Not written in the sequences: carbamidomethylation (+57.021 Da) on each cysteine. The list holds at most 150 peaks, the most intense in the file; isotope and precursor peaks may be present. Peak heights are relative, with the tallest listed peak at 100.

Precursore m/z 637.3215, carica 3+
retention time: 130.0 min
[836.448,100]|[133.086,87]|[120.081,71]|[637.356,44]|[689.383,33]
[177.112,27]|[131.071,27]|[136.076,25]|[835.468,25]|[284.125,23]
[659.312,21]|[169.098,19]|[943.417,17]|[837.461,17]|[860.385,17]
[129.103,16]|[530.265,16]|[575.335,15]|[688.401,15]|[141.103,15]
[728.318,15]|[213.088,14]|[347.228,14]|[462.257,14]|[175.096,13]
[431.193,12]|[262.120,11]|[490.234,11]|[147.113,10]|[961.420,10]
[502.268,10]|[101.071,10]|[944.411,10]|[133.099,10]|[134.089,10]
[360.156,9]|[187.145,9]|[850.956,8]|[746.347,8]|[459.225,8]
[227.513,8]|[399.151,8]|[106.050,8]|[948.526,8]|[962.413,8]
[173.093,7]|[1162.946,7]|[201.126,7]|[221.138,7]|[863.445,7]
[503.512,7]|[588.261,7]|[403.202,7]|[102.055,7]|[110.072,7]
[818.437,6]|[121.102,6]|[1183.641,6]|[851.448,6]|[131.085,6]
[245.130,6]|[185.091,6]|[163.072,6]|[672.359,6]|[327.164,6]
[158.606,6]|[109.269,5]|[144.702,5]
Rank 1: APDFVESNTIFNLN(deam)TVK
Confidence in the match: 98%
Modified residues: deamidation on N14; Theoretical neutral mass: 1908.9469 Da; Error: -2.2 ppm; Intensity explained: 52%; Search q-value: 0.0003; Source protein: Cytochrome c oxidase subunit 1 (COX1, P00401); Order not fixed by the main ion series: A1-P2, T15-V16
Peak identities:
* 102.055 = immonium E
* 120.081 = immonium F
* 129.103 = y(1)-H2O
* 141.103 = a(2)
* 147.113 = y(1)
* 169.098 = b(2)
* 185.091 = internal PD-CO
* 213.088 = internal PD
* 262.120 = internal FN
* 284.125 = b(3)
* 347.228 = y(3)
* 360.156 = internal PDF
* 431.193 = b(4)
* 459.225 = internal PDFV
* 462.257 = y(4)
* 490.234 = internal FNLN(deam)
* 502.268 = a(5)
* 530.265 = b(5)
* 575.335 = y(5)
* 659.312 = b(6)
* 672.359 = y(6)-NH3
* 689.383 = y(6)
* 728.318 = b(7)-H2O
* 746.347 = b(7)
* 818.437 = y(7)-H2O
* 836.448 = y(7)
* 860.385 = b(8)
* 943.417 = b(9)-H2O
* 961.420 = b(9)

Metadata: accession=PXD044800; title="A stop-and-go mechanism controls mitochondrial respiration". The sample material stems from Saccharomyces cerevisiae. Sample conditions: material: mitochondria. Protein digestion was performed with trypsin. Instrument for these spectra: Orbitrap Exploris 480.